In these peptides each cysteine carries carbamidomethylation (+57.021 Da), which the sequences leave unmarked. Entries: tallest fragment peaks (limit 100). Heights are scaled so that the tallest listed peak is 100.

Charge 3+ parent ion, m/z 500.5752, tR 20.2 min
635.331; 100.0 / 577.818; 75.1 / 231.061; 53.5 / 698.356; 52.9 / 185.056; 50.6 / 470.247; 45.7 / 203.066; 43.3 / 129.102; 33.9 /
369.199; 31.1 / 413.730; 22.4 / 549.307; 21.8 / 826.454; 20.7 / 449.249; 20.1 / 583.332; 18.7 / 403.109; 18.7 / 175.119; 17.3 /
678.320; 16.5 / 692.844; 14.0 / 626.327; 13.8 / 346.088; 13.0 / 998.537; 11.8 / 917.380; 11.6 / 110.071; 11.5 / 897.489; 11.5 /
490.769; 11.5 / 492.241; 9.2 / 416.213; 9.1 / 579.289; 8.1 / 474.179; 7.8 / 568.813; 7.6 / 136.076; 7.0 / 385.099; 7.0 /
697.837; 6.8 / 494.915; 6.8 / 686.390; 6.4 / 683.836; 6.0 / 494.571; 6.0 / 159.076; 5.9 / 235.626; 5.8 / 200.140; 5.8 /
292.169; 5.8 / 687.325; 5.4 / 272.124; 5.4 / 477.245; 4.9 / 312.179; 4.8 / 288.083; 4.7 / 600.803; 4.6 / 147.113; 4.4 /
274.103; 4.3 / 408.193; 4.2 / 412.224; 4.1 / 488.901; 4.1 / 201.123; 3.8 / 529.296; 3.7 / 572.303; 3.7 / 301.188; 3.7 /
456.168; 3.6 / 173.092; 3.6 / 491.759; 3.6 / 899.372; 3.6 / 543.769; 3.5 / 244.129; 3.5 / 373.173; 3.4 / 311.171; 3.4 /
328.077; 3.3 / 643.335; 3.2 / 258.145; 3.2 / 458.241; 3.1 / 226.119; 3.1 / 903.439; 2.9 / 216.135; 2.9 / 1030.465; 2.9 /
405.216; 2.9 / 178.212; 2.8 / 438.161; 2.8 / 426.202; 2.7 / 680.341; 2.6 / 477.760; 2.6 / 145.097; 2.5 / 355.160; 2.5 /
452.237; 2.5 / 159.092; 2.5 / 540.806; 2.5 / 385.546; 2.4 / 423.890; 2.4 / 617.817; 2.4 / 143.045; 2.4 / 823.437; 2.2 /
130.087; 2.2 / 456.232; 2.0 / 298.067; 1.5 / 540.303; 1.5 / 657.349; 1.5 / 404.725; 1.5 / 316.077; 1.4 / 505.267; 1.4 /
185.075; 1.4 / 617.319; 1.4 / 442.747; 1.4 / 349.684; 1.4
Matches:
* DDDGVTAKDLTGHR (near certain, 99%)
PTMs: none; Formula: C60H98N20O25; Matched intensity: 75%; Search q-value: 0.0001; Measured neutral mass: 1498.704 Da; Order not fixed by the main ion series: none
Annotated peaks:
635.331  y12 2+
577.818  y11 2+
231.061  b2
698.356  y6
470.247  y4
203.066  a2
369.199  y3
413.730  y7 2+
549.307  y10 2+
826.454  y7
449.249  y8 2+
583.332  y5
403.109  b4
175.119  y1
692.844  y13 2+
626.327  y12-H2O 2+
346.088  b3
998.537  y9
917.380  b9
110.071  immonium H
897.489  y8
490.769  y9-H2O 2+
416.213  int. TAKD
568.813  y11-H2O 2+
385.099  b4-H2O
683.836  y13-H2O 2+
494.571  parent-H2O 3+
159.076  int. TG
235.626  y4 2+
200.140  int. AK
292.169  y5 2+
272.124  int. DGV
312.179  y2
288.083  int. DDG
201.123  int. VT
301.188  int. TAK
173.092  int. TA
899.372  b9-H2O
244.129  int. KD
373.173  int. DGVT
328.077  b3-H2O
258.145  int. GVT
216.135  int. KD-CO
1030.465  b10
405.216  y7-NH3 2+
680.341  y6-H2O
145.097  int. TA-CO
452.237  y4-H2O
385.546  y11 3+
423.890  y12 3+
540.303  y10-H2O 2+
404.725  y7-H2O 2+
349.684  y6 2+

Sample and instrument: Experimental condition: run type: standard; material: synthetic tryptic peptide pool. Acquisition: HCD on Orbitrap Fusion ETD. Origin: chemical peptide synthesis.